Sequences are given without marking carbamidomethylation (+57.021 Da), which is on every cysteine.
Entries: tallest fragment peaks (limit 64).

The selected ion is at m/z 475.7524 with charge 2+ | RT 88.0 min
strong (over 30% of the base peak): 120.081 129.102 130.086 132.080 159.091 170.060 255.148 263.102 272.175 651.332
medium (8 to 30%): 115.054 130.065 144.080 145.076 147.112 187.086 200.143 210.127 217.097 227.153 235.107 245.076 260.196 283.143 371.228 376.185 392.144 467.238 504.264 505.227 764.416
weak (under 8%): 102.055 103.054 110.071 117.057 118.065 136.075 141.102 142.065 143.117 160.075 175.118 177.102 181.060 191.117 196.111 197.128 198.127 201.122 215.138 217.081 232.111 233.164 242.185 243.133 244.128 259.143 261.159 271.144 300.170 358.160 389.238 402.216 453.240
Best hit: WIFDELK
Confidence: secure, 99%
Modifications: none
Molecular formula: C47H67N9O12
Calculated monoisotopic mass: 949.4909 Da
Precursor error: -0.7 ppm
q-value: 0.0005
Protein: Bm13793 (Bm13793, A0A0H5S100)
Location: 425-431
Measured neutral mass: 949.490 Da
Residues whose order the peaks leave open: none
Fragment assignments: {"imm E": 102.06, "imm F": 120.08, "y1-H2O": 129.10, "y1-NH3": 130.09, "y1": 147.11, "imm W": 159.09, "internal EL-CO": 215.14, "internal DE-CO": 217.08, "internal IF-CO": 233.16, "internal FD-CO": 235.11, "y2-H2O": 242.19, "internal EL": 243.13, "internal DE": 245.08, "y2": 260.20, "internal IF": 261.16, "internal FD": 263.10, "a2": 272.18, "b2": 300.17, "internal DEL": 358.16, "y3-H2O": 371.23, "internal IFD": 376.19, "y3": 389.24, "internal FDE": 392.14, "precursor-NH3++": 467.24, "y4": 504.26, "internal IFDE": 505.23, "y5": 651.33, "y6": 764.42}

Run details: The material is from Brugia malayi. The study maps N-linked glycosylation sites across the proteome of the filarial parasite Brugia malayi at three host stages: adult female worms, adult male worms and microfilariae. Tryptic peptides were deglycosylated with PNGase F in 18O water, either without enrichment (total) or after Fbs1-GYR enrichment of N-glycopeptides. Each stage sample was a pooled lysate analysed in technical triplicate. Sample conditions: material: microfilariae; time: microfilariae; treatment: PNGase F deglycosylation in 18O water; extract: total tryptic peptides (no enrichment). The protease used was trypsin. Acquisition details: instrument Q Exactive, fragmentation HCD.